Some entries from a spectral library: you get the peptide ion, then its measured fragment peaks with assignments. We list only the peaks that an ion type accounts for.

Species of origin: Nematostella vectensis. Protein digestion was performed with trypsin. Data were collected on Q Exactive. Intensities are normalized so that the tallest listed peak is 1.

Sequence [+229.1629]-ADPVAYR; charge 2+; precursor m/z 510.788
m/z: 112.0870 RelativeIntensity: 0.042 label: imm(R-17)
m/z: 136.0754 RelativeIntensity: 0.200 label: imm(Y)
m/z: 158.0921 RelativeIntensity: 0.104 label: y(1)-17
m/z: 169.1332 RelativeIntensity: 0.043 label: internal PV-28
m/z: 175.1186 RelativeIntensity: 0.366 label: y(1)
m/z: 197.1282 RelativeIntensity: 0.043 label: internal PV
m/z: 230.1696 RelativeIntensity: 0.200 label: tag ion
m/z: 235.1072 RelativeIntensity: 0.038 label: internal AY
m/z: 268.1649 RelativeIntensity: 0.066 label: internal PVA
m/z: 273.2116 RelativeIntensity: 0.060 label: a(1)
m/z: 301.2065 RelativeIntensity: 0.102 label: b(1)
m/z: 321.1548 RelativeIntensity: 0.097 label: y(2)-17
m/z: 338.1814 RelativeIntensity: 0.031 label: y(2)
m/z: 392.1919 RelativeIntensity: 0.059 label: y(3)-17
m/z: 409.2190 RelativeIntensity: 0.028 label: y(3)
m/z: 416.2333 RelativeIntensity: 0.712 label: b(2)
m/z: 513.2859 RelativeIntensity: 0.110 label: b(3)
m/z: 584.3597 RelativeIntensity: 0.064 label: a(4)
m/z: 588.3121 RelativeIntensity: 0.051 label: y(5)-17
m/z: 605.3393 RelativeIntensity: 1.000 label: y(5)
m/z: 612.3535 RelativeIntensity: 0.162 label: b(4)
m/z: 655.3975 RelativeIntensity: 0.046 label: a(5)
m/z: 683.3909 RelativeIntensity: 0.191 label: b(5)
Conf.: confident

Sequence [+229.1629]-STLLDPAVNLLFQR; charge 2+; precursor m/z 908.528
m/z: 120.0798 RelativeIntensity: 0.024 label: imm(F)
m/z: 175.1181 RelativeIntensity: 0.143 label: y(1)
m/z: 230.1692 RelativeIntensity: 0.285 label: tag ion
m/z: 286.1504 RelativeIntensity: 0.035 label: y(2)-17
m/z: 289.2054 RelativeIntensity: 0.047 label: a(1)
m/z: 317.2006 RelativeIntensity: 0.088 label: b(1)
m/z: 382.2062 RelativeIntensity: 0.045 label: internal PAVN
m/z: 390.2527 RelativeIntensity: 0.036 label: a(2)
m/z: 418.2480 RelativeIntensity: 0.143 label: b(2)
m/z: 433.2160 RelativeIntensity: 0.026 label: y(3)-17
m/z: 495.2900 RelativeIntensity: 0.030 label: internal PAVNL
m/z: 503.3370 RelativeIntensity: 0.063 label: a(3)
m/z: 531.3313 RelativeIntensity: 0.163 label: b(3)
m/z: 608.3732 RelativeIntensity: 0.026 label: internal PAVNLL
m/z: 644.4145 RelativeIntensity: 0.093 label: b(4)
m/z: 759.4407 RelativeIntensity: 0.543 label: b(5)
m/z: 927.5296 RelativeIntensity: 0.078 label: b(7)
m/z: 1026.5997 RelativeIntensity: 0.041 label: b(8)
m/z: 1040.5791 RelativeIntensity: 0.046 label: y(9)-17
m/z: 1057.6095 RelativeIntensity: 1.000 label: y(9)
m/z: 1140.6326 RelativeIntensity: 0.041 label: b(9)
m/z: 1172.6384 RelativeIntensity: 0.087 label: y(10)
m/z: 1253.7239 RelativeIntensity: 0.026 label: b(10)
m/z: 1285.7203 RelativeIntensity: 0.070 label: y(11)
m/z: 1398.8066 RelativeIntensity: 0.035 label: y(12)
m/z: 1499.8523 RelativeIntensity: 0.056 label: y(13)
Conf.: confident